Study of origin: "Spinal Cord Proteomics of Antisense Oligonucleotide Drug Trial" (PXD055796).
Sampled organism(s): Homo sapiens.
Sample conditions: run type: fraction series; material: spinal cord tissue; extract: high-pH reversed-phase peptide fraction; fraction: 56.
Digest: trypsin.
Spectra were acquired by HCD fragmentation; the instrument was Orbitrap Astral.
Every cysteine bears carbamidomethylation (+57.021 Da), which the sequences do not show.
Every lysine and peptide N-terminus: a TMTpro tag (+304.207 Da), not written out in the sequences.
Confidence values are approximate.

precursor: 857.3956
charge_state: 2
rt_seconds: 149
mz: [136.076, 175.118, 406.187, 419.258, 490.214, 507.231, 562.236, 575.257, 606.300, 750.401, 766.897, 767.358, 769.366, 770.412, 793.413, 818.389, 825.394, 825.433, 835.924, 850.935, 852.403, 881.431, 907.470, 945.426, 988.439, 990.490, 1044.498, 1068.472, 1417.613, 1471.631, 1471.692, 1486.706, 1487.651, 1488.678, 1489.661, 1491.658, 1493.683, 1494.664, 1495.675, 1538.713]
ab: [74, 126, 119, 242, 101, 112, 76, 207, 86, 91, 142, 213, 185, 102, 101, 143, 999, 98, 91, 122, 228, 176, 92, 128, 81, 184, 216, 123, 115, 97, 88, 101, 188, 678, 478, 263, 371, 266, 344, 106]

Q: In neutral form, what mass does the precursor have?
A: 1712.777 Da, the result of (m/z minus 1.00728) times 2.

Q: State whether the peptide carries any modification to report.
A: Yes. To report: oxidation on M5.

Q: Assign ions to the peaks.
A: 175.118: y(1), 406.187: y(3), 507.231: y(4), 606.300: y(5), 769.366: y(6), 419.258: b(1), 945.426: b(5), 490.214: y(4)-NH3, 852.403: y(7)-CH4SO, 1068.472: y(9)-CH4SO, 881.431: b(5)-CH4SO, 1044.498: b(6)-CH4SO, 825.394: precursor-CH4SO++, 136.076: Imm-Y

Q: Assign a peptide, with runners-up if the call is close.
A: NYSEM[Oxidation]YVTCAR (99%)

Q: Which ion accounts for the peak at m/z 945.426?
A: Peak at m/z 945.426, assigned b(5): the first 5 residues (NYSEM), charge 1+.

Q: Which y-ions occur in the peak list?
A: y1, y3, y4, y5 and y6.

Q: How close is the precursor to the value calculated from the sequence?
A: The deviation from the calculated m/z of 857.3984 is -3.3 ppm.

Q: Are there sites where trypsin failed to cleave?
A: No, none.